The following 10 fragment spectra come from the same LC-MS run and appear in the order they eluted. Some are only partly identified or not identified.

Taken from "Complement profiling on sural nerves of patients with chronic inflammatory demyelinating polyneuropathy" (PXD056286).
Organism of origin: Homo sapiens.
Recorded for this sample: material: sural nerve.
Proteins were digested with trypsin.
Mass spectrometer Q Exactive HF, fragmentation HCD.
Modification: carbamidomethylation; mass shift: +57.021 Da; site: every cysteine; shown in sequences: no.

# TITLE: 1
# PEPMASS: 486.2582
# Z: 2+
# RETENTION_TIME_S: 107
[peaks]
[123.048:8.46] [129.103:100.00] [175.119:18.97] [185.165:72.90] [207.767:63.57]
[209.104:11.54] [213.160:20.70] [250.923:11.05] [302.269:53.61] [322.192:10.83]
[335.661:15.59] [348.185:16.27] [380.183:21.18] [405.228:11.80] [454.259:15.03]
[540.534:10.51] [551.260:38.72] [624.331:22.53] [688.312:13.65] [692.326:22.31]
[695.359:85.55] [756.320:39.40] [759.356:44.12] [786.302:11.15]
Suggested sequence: VIAHTQM(ox)R
Match confidence: favoured
Other possibilities: nothing close
Identified fragments:
- y1, 175.12
- a2, 185.17
- b2, 213.16
- y5-H2O++, 335.66
- y6-CH4SO++, 348.19
- y6++, 380.18
- p-CH4SO++, 454.26
- y4, 551.26
- y5, 688.31
- y6-CH4SO, 695.36
- y6, 759.36

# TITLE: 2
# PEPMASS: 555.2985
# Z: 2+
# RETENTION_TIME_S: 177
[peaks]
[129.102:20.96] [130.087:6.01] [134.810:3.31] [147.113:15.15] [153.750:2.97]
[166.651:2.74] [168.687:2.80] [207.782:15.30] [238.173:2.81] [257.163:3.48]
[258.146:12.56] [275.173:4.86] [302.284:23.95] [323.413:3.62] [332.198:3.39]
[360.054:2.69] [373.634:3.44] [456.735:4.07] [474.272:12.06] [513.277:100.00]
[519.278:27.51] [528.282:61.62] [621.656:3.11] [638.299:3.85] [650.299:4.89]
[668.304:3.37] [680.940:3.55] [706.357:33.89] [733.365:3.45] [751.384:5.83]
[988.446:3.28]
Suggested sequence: no confident match

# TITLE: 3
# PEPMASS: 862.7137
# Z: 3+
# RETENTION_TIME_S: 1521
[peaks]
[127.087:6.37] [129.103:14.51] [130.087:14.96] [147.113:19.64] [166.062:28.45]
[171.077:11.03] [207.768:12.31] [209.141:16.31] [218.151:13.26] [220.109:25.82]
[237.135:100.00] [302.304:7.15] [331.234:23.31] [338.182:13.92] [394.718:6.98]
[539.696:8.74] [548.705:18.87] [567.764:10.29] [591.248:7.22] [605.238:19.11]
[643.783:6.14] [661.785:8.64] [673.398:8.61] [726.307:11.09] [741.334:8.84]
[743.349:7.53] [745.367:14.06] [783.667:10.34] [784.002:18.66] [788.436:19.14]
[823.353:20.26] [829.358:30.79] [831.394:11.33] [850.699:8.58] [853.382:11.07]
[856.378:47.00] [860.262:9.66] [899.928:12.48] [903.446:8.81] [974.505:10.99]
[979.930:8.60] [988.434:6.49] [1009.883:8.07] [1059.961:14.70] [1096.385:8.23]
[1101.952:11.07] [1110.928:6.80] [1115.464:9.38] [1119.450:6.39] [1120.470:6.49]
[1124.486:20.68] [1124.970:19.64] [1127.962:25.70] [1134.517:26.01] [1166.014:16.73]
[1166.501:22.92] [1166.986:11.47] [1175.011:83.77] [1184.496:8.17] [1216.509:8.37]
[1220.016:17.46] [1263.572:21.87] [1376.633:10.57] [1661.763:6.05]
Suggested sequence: no confident match

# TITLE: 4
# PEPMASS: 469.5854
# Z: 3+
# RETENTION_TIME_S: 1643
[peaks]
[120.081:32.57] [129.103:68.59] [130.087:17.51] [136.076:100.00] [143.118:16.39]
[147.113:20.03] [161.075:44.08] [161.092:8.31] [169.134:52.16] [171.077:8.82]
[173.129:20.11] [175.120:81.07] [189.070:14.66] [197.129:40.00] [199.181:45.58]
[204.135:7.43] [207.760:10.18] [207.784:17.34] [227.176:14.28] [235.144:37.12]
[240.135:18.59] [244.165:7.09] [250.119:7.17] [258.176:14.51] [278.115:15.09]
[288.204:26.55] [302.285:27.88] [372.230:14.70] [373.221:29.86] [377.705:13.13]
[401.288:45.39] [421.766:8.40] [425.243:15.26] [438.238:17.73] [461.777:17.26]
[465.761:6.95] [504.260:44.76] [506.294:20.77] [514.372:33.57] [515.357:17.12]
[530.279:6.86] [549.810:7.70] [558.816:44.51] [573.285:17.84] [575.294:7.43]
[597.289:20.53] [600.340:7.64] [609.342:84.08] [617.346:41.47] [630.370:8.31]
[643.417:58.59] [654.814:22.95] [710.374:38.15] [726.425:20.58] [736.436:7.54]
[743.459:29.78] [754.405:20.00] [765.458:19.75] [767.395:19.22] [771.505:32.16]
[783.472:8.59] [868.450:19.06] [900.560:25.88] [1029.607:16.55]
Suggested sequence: no confident match

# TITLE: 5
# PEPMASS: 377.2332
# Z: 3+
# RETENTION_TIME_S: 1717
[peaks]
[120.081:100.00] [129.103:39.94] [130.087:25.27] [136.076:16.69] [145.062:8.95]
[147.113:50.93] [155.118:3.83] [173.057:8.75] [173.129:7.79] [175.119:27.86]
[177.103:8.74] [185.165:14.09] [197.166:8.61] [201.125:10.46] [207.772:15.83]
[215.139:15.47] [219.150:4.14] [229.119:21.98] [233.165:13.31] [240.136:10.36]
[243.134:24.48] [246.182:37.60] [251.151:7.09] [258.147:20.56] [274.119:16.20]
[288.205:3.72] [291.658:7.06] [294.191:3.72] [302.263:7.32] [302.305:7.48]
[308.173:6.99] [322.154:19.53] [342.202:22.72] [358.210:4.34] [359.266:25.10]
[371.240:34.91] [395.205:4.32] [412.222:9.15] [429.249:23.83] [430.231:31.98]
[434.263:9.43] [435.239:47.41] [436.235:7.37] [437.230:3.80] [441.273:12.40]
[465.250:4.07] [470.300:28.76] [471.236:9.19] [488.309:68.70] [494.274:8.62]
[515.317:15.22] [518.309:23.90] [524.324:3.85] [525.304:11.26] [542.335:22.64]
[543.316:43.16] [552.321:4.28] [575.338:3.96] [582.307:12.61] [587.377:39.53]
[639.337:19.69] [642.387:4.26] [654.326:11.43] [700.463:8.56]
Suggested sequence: AGIISTVEVLK
Match confidence: favoured
Other possibilities: nothing close
Identified fragments:
- y1-H2O, 129.10
- y1-NH3, 130.09
- y1, 147.11
- y5++, 294.19
- internal-EVL, 342.20
- y3, 359.27
- internal-VEVL, 441.27
- y4-H2O, 470.30
- y4, 488.31
- a6, 515.32
- b6-H2O, 525.30
- b6, 543.32
- y5, 587.38
- b7, 642.39

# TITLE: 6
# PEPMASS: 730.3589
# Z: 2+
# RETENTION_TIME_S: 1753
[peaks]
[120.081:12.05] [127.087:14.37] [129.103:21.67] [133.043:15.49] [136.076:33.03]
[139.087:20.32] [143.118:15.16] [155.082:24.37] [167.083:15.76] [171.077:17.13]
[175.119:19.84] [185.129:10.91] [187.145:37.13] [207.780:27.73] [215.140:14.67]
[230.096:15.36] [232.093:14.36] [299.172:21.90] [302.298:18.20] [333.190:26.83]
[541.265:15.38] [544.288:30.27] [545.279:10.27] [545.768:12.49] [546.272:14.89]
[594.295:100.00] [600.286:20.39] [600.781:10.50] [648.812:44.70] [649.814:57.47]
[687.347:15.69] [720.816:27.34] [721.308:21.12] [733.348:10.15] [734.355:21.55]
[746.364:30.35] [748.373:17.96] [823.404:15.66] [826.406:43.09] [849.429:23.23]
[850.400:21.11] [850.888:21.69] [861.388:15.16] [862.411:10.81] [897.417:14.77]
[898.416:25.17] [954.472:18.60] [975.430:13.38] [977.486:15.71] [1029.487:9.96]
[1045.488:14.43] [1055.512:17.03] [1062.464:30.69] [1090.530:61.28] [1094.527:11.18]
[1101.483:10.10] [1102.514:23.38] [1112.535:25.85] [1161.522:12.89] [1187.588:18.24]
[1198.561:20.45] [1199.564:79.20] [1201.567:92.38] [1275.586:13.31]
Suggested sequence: IAYGTQGSSGYSLR
Match confidence: probable
Other possibilities: nothing close
Identified fragments:
- immonium Y, 136.08
- y1, 175.12
- b2, 185.13
- y8, 826.41
- y9, 954.47
- y10, 1055.51
- y11-H2O, 1094.53
- y11, 1112.54

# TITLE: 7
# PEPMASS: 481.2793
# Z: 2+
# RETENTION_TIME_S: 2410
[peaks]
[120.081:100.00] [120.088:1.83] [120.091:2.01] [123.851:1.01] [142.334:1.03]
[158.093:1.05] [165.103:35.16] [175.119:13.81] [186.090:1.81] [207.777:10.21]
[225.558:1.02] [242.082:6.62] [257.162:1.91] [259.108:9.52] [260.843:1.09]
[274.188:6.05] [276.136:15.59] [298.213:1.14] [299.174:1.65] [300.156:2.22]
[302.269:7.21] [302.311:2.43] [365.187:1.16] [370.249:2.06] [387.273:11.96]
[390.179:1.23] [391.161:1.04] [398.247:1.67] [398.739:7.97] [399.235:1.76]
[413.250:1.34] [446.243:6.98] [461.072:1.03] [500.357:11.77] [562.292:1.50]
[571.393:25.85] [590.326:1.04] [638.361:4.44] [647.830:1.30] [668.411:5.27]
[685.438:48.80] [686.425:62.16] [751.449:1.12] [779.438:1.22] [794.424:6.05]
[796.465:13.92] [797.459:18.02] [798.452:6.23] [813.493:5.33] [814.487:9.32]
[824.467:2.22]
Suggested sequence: FQGLLLDR
Match confidence: favoured
Other possibilities: nothing close
Identified fragments:
- immonium F, 120.08
- y1-NH3, 158.09
- y1, 175.12
- internal-QG, 186.09
- b2-NH3, 259.11
- b2, 276.14
- internal-QGL, 299.17
- y7-H2O++, 398.74
- y7-NH3++, 399.24
- b4, 446.24
- y6-H2O, 668.41
- y6, 686.43
- y7-H2O, 796.47
- y7-NH3, 797.46
- y7, 814.49
Likely also present: FQNALLVR/2 at m/z 480.79, with y2 274.19, y3 387.27, b3 390.18, y4 500.36, y5 571.39, y6 685.44

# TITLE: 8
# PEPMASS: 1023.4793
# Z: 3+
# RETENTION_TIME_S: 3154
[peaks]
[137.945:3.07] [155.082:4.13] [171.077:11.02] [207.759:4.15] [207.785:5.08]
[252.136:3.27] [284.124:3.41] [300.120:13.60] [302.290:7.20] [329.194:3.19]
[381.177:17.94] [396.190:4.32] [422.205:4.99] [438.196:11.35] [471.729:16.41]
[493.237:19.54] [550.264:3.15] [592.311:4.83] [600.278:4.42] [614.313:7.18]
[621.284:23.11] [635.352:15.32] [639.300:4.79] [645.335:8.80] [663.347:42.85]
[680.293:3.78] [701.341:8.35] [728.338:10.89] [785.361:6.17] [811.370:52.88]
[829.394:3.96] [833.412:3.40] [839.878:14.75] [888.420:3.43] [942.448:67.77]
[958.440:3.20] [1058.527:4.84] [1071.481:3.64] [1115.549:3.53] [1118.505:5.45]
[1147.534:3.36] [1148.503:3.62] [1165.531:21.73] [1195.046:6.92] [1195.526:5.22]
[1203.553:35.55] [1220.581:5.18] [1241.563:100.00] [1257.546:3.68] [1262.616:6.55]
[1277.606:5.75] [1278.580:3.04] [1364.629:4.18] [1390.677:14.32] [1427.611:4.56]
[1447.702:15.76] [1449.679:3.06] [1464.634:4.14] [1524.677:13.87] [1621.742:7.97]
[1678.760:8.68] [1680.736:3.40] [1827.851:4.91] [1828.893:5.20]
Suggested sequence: no peptide assigned

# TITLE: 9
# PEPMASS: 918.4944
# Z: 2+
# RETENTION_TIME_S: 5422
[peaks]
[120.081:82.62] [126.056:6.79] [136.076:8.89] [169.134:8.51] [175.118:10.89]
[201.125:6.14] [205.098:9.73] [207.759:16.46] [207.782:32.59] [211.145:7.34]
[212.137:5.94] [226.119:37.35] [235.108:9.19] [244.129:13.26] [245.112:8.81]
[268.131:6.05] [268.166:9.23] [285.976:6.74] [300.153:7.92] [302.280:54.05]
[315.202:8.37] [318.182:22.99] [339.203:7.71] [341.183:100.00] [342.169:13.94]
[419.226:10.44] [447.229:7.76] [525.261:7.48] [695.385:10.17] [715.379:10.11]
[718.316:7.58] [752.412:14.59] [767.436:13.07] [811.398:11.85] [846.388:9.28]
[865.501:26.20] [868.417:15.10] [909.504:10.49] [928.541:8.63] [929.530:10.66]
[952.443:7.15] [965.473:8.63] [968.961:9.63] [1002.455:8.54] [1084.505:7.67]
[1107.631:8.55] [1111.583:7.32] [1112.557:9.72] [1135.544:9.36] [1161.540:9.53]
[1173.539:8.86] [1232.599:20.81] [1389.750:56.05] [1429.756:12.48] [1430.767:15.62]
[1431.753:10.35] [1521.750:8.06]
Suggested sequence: FGIEPNAELIYEVTLK
Match confidence: favoured
Other possibilities: nothing close
Identified fragments:
- immonium F, 120.08
- immonium Y, 136.08
- b2, 205.10
- b3, 318.18
- a4, 419.23
- b4, 447.23
- y12++, 695.39
- y6, 752.41
- y7, 865.50
- p-H2O++, 909.50
- y9, 1107.63
- y12, 1389.75

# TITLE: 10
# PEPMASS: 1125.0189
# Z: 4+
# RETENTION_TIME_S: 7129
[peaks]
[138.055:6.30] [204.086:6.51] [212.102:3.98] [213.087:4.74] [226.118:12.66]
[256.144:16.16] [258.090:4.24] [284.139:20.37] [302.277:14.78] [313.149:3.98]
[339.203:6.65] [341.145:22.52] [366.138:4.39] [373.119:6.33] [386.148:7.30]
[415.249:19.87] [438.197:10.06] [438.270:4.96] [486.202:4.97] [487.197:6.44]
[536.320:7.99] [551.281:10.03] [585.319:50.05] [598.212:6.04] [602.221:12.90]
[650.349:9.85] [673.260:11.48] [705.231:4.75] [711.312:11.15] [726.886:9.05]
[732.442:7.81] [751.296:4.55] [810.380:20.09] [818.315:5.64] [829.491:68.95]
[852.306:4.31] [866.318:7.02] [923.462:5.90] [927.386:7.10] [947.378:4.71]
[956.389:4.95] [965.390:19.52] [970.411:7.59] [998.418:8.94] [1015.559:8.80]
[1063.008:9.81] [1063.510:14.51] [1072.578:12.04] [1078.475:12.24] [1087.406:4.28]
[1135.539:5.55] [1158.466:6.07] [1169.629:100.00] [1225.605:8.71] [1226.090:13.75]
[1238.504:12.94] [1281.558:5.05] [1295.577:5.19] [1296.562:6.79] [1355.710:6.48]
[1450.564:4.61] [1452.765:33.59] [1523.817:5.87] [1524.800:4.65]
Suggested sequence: FIDDMEDVLCPDPQIVCPDLPCQTDAPWPGGEPPVTFLR
Match confidence: probable
Other possibilities: nothing close
Identified fragments:
- internal-PGG, 212.10
- internal-PD, 213.09
- internal-PQ, 226.12
- internal-PW-CO, 256.14
- internal-CP, 258.09
- internal-PW, 284.14
- internal-PQI, 339.20
- internal-DPQ, 341.15
- internal-CPD, 373.12
- internal-PCQ, 386.15
- y7++, 415.25
- internal-PDPQ, 438.20
- internal-PQIV, 438.27
- internal-LCPD, 486.20
- internal-PCQT, 487.20
- y4, 536.32
- internal-PDPQI, 551.28
- y11++, 585.32
- internal-PCQTD, 602.22
- internal-PDPQIV, 650.35
- internal-PCQTDA, 673.26
- internal-PDLPCQ, 711.31
- y13++, 726.89
- y6, 732.44
- b6, 751.30
- y7, 829.49
- b7, 866.32
- b8-H2O, 947.38
- b8, 965.39
- y9, 1015.56
- y19++, 1063.01
- y19++ 13C, 1063.51
- y10, 1072.58
- b9, 1078.48
- y11, 1169.63
- y22++, 1225.61
- b10, 1238.50
- y12, 1355.71
- y13, 1452.77